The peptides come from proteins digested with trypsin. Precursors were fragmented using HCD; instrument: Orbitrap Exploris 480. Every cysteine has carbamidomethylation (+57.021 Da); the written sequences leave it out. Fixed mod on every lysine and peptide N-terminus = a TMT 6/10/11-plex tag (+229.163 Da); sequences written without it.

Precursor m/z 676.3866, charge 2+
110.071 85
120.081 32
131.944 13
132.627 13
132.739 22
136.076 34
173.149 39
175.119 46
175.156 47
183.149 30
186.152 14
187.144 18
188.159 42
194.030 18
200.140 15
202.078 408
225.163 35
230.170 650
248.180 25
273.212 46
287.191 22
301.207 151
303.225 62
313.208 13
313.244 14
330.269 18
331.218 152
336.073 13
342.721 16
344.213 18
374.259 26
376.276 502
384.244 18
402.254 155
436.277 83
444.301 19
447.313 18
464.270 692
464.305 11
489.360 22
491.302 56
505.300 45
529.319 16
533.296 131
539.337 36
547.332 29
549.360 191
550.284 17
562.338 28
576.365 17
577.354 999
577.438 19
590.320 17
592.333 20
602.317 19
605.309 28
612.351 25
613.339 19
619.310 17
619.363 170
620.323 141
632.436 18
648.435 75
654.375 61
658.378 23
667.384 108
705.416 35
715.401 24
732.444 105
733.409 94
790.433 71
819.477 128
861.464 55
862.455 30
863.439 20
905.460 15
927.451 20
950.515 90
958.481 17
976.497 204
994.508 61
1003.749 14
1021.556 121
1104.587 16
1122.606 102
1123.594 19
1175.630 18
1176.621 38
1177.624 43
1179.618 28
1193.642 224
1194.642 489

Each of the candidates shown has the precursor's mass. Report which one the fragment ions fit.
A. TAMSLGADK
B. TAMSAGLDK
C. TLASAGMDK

It's A: TAMSLGADK. Matched ions (b and y): 16 for A, 12 for B and 7 for C.

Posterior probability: 0.99
Marked peaks:
| m/z | ion |
|---|---|
| 376.28 | y1 |
| 491.30 | y2 |
| 562.34 | y3 |
| 619.36 | y4 |
| 732.44 | y5 |
| 819.48 | y6 |
| 950.52 | y7 |
| 1021.56 | y8 |
| 331.22 | b1 |
| 402.25 | b2 |
| 533.30 | b3 |
| 620.32 | b4 |
| 733.41 | b5 |
| 790.43 | b6 |
| 861.46 | b7 |
| 976.50 | b8 |
| 384.24 | b2-H2O |
| 602.32 | b4-H2O |
| 715.40 | b5-H2O |
| 958.48 | b8-H2O |
| 303.23 | a1 |
| 374.26 | a2 |
| 505.30 | a3 |
| 592.33 | a4 |
| 705.42 | a5 |
| 667.38 | p-H2O++ |
| 230.17 | intact tag |